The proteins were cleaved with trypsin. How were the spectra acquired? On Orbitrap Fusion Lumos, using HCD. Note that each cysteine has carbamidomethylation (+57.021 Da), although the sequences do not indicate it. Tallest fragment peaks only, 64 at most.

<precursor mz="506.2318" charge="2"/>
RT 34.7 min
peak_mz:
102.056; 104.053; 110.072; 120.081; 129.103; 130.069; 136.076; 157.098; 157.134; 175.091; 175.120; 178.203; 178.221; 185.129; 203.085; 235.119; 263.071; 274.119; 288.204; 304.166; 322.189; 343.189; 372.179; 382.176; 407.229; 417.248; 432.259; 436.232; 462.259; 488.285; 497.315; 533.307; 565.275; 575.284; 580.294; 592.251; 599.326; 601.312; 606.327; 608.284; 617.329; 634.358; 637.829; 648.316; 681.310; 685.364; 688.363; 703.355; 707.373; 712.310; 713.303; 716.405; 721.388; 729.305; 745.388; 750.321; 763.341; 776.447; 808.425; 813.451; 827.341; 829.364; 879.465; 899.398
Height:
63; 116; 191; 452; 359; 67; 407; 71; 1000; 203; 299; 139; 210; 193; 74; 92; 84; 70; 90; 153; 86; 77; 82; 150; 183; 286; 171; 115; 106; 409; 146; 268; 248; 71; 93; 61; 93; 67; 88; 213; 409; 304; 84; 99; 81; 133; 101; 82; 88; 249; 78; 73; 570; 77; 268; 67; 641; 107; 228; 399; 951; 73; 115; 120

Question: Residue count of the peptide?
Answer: Residue count: 8.

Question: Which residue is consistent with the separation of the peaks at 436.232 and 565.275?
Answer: The match is glutamate (E): gap 129.043, residue mass 129.043.

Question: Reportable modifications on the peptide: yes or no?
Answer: Modified: yes (oxidation on M4).

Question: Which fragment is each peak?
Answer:
| m/z | ion |
|---|---|
| 175.120 | y(1) +R |
| 322.189 | y(2) +F |
| 436.232 | y(3) +N |
| 565.275 | y(4) +E |
| 712.310 | y(5) +M(ox) |
| 827.341 | y(6) +D |
| 185.129 | b(2) +AL |
| 648.316 | y(5)-64 |
| 763.341 | y(6)-64 |
| 157.134 | a(2) |
| 102.056 | immonium E |
| 104.053 | immonium M |
| 120.081 | immonium F |

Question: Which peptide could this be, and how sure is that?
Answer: ALDM(ox)ENFR
Assignment confidence: 99%

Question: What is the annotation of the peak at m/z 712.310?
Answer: Peak m/z 712.310 -> y(5): the last 5 residues (MENFR), charge 1+.

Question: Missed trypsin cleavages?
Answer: None were missed.

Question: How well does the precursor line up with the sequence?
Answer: With a calculated m/z of 506.2318, the error comes to -0.1 ppm.

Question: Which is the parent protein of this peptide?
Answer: Inter-alpha-trypsin inhibitor heavy chain 2 (EGK_19441, G7N1J8), residues 159 to 166; number of other genes with the same peptide: 1.